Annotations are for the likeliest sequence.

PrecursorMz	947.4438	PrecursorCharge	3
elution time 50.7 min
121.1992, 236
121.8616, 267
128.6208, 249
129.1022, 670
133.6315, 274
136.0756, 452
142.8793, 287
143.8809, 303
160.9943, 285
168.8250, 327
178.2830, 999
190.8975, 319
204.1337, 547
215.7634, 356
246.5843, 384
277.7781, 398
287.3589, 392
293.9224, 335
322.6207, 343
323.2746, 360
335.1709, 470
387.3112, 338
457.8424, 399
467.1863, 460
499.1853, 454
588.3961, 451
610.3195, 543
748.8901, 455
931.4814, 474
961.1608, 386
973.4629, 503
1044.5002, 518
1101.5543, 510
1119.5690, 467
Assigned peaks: {"y_1-H2O": 129.1022, "imm Y": 136.0756, "y_2": 204.1337, "y_5": 610.3195, "y_8": 973.4629, "y_9": 1044.5002, "b_11-H2O": 1101.5543, "b_11": 1119.5690}
Top hit: AAGYELGKDITLAM(ox)DC(cam)AASEFYKDGK - 0.60
Observed mass: 2839.310 Da

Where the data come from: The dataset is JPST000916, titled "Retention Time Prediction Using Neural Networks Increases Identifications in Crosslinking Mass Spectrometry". The sample analysed here came from Escherichia coli. Cleaved with trypsin. Instrument used: Q Exactive.